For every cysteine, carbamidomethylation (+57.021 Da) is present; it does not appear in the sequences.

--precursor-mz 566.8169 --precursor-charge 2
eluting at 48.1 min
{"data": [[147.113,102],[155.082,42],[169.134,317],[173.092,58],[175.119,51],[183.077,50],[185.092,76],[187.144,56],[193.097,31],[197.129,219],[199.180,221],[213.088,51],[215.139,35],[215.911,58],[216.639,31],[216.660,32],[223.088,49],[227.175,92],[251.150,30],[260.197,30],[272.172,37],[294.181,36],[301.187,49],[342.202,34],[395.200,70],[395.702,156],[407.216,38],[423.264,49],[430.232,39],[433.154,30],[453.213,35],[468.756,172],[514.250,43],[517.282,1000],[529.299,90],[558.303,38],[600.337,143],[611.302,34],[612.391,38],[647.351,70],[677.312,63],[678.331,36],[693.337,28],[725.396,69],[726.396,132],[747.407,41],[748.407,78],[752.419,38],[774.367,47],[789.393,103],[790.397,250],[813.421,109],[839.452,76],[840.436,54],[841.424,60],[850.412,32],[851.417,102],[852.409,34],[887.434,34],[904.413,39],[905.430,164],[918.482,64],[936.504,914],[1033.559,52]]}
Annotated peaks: [(147.113, "y1"), (260.197, "y2"), (423.264, "y3"), (752.419, "y6"), (839.452, "y7"), (936.504, "y8"), (468.756, "y8++"), (1033.559, "y9"), (517.282, "y9++"), (197.129, "b2"), (294.181, "b3"), (169.134, "a2"), (558.303, "precursor-NH3++"), (185.092, "int PS"), (514.250, "int PSTVE"), (611.302, "int PPSTVE"), (677.312, "int PSTVEY")]
Interpretation: VPPSTVEYLK - 99%
Molecular formula: C53H85N11O16
Monoisotopic mass: 1131.6176 Da
Error: +1.5 ppm
Source protein: Mth938 domain-containing protein (AAMDC, Q32PA8)
Residues: 77-86
Protein's organism: Bos taurus

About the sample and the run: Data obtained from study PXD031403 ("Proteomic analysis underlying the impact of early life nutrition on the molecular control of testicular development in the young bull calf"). The sample was obtained from Bos taurus. Experimental condition: material: testes parenchyma. Digestion: trypsin. The measurements used Q Exactive as the mass spectrometer and HCD for fragmentation.